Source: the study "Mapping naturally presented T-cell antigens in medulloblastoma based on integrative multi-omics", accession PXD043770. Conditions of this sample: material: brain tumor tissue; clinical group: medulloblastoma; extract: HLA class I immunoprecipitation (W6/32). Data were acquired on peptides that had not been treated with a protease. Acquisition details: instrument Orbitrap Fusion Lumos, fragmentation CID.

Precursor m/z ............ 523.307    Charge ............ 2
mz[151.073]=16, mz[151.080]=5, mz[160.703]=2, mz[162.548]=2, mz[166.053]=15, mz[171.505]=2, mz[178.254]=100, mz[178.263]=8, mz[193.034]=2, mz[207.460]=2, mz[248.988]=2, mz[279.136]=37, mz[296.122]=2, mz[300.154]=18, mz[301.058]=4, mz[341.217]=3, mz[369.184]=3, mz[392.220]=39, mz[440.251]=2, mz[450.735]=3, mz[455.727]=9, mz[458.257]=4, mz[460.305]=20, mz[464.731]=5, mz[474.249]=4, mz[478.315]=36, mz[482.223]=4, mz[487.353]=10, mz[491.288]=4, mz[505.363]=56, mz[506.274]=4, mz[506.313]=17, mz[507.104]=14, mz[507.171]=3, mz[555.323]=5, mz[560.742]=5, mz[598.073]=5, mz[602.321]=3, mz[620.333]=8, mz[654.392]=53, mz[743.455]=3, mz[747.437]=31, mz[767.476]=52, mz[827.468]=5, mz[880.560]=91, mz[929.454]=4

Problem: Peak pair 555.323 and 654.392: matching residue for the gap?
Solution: Measured gap 99.069 versus residue mass 99.068: a match to valine (V).

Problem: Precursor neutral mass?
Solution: The m/z less the proton mass (1.00728), all multiplied by 2, is 1044.599 Da.

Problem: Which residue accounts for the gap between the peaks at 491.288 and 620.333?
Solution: The gap amounts to 129.045; the matching residue is glutamate (E) at residue mass 129.043.

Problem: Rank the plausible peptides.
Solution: GRIVEVLLM[Oxidation]
Estimated confidence: firm

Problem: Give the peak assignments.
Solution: 166.053 (y1), 279.136 (y2), 392.220 (y3), 491.288 (y4), 555.323 (b5), 602.321 (y5-H2O), 620.333 (y5), 654.392 (b6), 767.476 (b7), 880.560 (b8)

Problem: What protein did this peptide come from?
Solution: RNA-binding motif protein, X chromosome (RBMX, P38159), residues 32 to 40 (shared; other genes: 1).